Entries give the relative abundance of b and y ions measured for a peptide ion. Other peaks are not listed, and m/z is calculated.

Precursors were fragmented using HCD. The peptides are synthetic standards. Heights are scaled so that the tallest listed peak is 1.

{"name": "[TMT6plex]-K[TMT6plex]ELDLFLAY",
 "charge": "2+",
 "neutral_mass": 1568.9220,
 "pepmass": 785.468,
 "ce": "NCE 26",
 "data": {"182.081": [0.02, "y1"],"253.118": [0.03, "y2"],"366.202": [0.01, "y3"],"472.794": [0.18, "b4 2+"],"529.337": [0.12, "b5 2+"],"602.871": [0.52, "b6 2+"],"659.413": [0.94, "b7 2+"],"694.931": [1.00, "b8 2+"],"944.582": [0.04, "b4"],"1057.666": [0.04, "b5"],"1204.734": [0.08, "b6"],"1317.818": [0.03, "b7"]}}

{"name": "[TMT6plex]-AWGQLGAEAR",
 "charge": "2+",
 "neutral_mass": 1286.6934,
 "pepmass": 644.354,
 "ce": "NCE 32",
 "data": {"175.119": [0.39, "y1"],"246.156": [1.00, "y2"],"301.207": [0.47, "b1"],"375.199": [0.02, "y3"],"446.236": [0.03, "y4"],"487.287": [0.18, "b2"],"503.257": [0.12, "y5"],"544.308": [0.09, "b3"],"616.341": [0.10, "y6"],"672.367": [0.39, "b4"],"744.400": [0.05, "y7"],"785.451": [0.22, "b5"],"801.421": [0.31, "y8"],"842.472": [0.24, "b6"],"913.509": [0.30, "b7"],"987.501": [0.52, "y9"],"1042.552": [0.59, "b8"],"1113.589": [0.17, "b9"]}}

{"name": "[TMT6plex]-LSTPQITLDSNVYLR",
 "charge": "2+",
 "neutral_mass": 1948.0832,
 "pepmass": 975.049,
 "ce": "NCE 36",
 "data": {"175.119": [0.61, "y1"],"288.203": [0.10, "y2"],"343.254": [1.00, "b1"],"430.286": [0.91, "b2"],"451.266": [0.11, "y3"],"531.334": [0.78, "b3"],"550.335": [0.06, "y4"],"664.378": [0.03, "y5"],"709.886": [0.01, "y12 2+"],"751.410": [0.81, "y6"],"756.445": [0.23, "b5"],"866.437": [0.07, "y7"],"869.529": [0.13, "b6"],"970.577": [0.07, "b7"],"979.521": [0.05, "y8"],"1080.568": [0.10, "y9"],"1083.661": [0.02, "b8"],"1193.652": [0.03, "y10"],"1198.688": [0.04, "b9"]}}

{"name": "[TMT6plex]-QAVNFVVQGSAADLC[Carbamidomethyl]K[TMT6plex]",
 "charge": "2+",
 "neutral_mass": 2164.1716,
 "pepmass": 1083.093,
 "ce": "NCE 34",
 "data": {"358.229": [0.87, "b1"],"376.276": [0.48, "y1"],"429.266": [1.00, "b2"],"528.334": [0.92, "b3"],"536.306": [0.48, "y2"],"642.377": [0.80, "b4"],"649.390": [0.97, "y3"],"764.417": [0.27, "y4"],"789.446": [0.80, "b5"],"835.455": [0.25, "y5"],"888.514": [0.84, "b6"],"906.492": [0.18, "y6"],"987.582": [0.50, "b7"],"993.524": [0.15, "y7"],"1050.545": [0.52, "y8"],"1115.641": [0.23, "b8"],"1172.662": [0.06, "b9"],"1178.604": [0.29, "y9"],"1259.695": [0.07, "b10"],"1277.672": [0.36, "y10"],"1330.732": [0.04, "b11"],"1376.740": [0.12, "y11"],"1401.769": [0.02, "b12"],"1516.796": [0.07, "b13"],"1523.809": [0.05, "y12"],"1637.852": [0.08, "y13"],"1736.920": [0.02, "y14"]}}

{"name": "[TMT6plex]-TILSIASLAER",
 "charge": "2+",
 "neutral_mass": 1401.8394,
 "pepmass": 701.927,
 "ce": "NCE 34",
 "data": {"175.119": [1.00, "y1"],"304.162": [0.05, "y2"],"331.218": [0.72, "b1"],"375.199": [0.07, "y3"],"444.302": [0.55, "b2"],"488.283": [0.05, "y4"],"557.386": [0.37, "b3"],"575.315": [0.09, "y5"],"644.418": [0.31, "b4"],"646.352": [0.19, "y6"],"757.502": [0.19, "b5"],"759.436": [0.11, "y7"],"828.539": [0.20, "b6"],"846.468": [0.34, "y8"],"915.571": [0.22, "b7"],"959.552": [0.33, "y9"],"1028.655": [0.04, "b8"],"1072.636": [0.29, "y10"],"1099.692": [0.11, "b9"],"1228.735": [0.16, "b10"]}}

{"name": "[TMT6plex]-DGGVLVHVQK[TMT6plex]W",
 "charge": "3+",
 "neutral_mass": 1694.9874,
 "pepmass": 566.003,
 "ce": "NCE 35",
 "data": {"205.097": [0.02, "y1"],"345.197": [0.07, "b1"],"345.710": [0.01, "y3 2+"],"454.264": [0.95, "b7 2+"],"459.240": [0.06, "b3"],"463.774": [0.47, "y5 2+"],"503.798": [0.21, "b8 2+"],"513.308": [0.05, "y6 2+"],"558.308": [0.49, "b4"],"562.355": [0.38, "y2"],"567.827": [0.16, "b9 2+"],"569.850": [0.02, "y7 2+"],"671.393": [0.80, "b5"],"676.406": [0.04, "y10 2+"],"690.414": [0.70, "y3"],"770.461": [1.00, "b6"],"789.482": [0.49, "y4"],"907.520": [0.04, "b7"],"926.541": [0.14, "y5"],"1025.609": [0.02, "y6"]}}

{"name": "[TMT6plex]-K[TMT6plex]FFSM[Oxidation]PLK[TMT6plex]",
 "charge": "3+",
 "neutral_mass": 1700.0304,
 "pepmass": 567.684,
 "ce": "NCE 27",
 "data": {"293.710": [0.25, "y3 2+"],"294.218": [0.18, "b1 2+"],"367.228": [0.08, "y4 2+"],"367.752": [0.22, "b2 2+"],"376.276": [0.26, "y1"],"441.286": [0.54, "b3 2+"],"484.802": [0.44, "b4 2+"],"489.360": [0.12, "y2"],"557.812": [0.08, "y7 2+"],"558.320": [1.00, "b5 2+"],"586.413": [0.85, "y3"],"587.428": [0.24, "b1"],"606.846": [0.02, "b6 2+"],"663.388": [0.08, "b7 2+"],"733.448": [0.05, "y4"],"820.480": [0.08, "y5"],"881.565": [0.03, "b3"],"967.548": [0.02, "y6"],"968.597": [0.03, "b4"],"1115.632": [0.03, "b5"]}}